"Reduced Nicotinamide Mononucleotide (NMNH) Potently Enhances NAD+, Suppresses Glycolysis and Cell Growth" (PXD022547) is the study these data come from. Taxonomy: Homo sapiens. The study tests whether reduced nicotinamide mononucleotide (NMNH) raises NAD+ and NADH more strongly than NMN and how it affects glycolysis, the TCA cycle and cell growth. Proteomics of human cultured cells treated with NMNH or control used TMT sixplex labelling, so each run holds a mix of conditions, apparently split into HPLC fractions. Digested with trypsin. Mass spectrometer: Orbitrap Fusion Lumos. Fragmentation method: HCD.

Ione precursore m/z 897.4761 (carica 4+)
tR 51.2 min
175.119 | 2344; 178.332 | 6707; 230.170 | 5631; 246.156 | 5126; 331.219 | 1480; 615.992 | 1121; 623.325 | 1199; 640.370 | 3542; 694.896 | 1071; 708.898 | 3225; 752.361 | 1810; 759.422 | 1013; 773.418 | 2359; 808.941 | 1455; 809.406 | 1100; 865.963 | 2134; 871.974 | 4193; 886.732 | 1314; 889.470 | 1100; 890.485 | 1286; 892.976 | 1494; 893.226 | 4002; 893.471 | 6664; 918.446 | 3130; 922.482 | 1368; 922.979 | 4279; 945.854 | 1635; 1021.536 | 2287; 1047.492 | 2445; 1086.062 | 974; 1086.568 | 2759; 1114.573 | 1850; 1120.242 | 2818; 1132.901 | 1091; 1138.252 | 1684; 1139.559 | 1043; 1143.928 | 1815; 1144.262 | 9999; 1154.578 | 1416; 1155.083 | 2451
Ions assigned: 175.119 (y1 +R); 246.156 (y2 +A); 918.446 (y8); 1047.492 (y9 +E); 759.422 (y11^2 +LK[+229.1629]); 871.974 (y13^2 +PQ); 1021.536 (y16^2 +ANN); 1086.062 (y17^2 +E); 1154.578 (y18^2 +H); 945.854 (y21^3 +GLK[+229.1629]); 331.219 (b1 +[+229.1629]-T); 623.325 (b3 +YE); 752.361 (b4 +E); 922.482 (b6 +GL); 640.370 (b7^2 +K[+229.1629]); 708.898 (b8^2 +H); 773.418 (b9^2 +E); 808.941 (b10^2 +A); 865.963 (b11^2 +N); 922.979 (b12^2 +N); 890.485 (b17^3); 1114.573 (b23^3); 1138.252 (b24^3 +A); 892.976 (precursor-H2O^4); 893.226 (precursor-NH3^4); 230.170 (cleaved tag); 893.471 (precursor-NH3^4+i); 1155.083 (y18^2+i)
Putative peptide: [+229.1629]-TYEEGLK[+229.1629]HEANNPQLK[+229.1629]EGLQNMEAR (very strong)
Chemical formula: C146[13C]12H255N40[15N]3O49S
Share of listed intensity explained: 69%
Bond coverage: 15 of 24
Observed mass: 3585.875 Da